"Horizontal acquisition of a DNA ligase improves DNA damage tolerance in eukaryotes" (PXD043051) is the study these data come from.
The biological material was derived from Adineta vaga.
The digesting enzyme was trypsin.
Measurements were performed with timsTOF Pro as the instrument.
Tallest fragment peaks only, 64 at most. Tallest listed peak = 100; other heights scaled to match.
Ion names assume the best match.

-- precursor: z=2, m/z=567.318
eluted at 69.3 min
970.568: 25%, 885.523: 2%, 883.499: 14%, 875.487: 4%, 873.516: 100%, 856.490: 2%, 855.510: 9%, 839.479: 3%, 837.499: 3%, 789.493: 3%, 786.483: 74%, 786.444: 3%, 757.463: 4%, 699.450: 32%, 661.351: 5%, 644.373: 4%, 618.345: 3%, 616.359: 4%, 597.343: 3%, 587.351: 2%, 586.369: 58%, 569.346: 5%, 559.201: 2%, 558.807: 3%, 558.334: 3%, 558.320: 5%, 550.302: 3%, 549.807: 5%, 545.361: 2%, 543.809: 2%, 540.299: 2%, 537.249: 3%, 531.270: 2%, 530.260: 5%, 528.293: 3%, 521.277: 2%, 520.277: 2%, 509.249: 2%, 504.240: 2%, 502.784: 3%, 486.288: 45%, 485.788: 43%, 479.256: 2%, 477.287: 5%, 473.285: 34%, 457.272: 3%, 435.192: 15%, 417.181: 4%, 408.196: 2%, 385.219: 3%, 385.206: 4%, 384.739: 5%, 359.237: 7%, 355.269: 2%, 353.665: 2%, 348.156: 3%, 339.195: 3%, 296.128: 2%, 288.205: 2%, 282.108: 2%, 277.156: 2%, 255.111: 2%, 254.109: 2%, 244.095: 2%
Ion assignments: 288.205 (y2) | 359.237 (y3) | 473.285 (y4) | 586.369 (y5) | 699.450 (y6) | 786.483 (y7) | 873.516 (y8) | 970.568 (y9) | 485.788 (y9^2+) | 348.156 (b3) | 435.192 (b4) | 661.351 (b6) | 569.346 (y5-NH3) | 384.739 (y7-H2O^2+) | 855.510 (y8-H2O) | 856.490 (y8-NH3) | 417.181 (b4-H2O) | 530.260 (b5-H2O) | 558.320 (parent-H2O^2+) | 558.807 (parent-NH3^2+) | 385.206 (internal PSSL) | 486.288 (y9^2+ isotope)
Best candidate: YPSSLLNALR, 50% / YPSSLINALR, 50%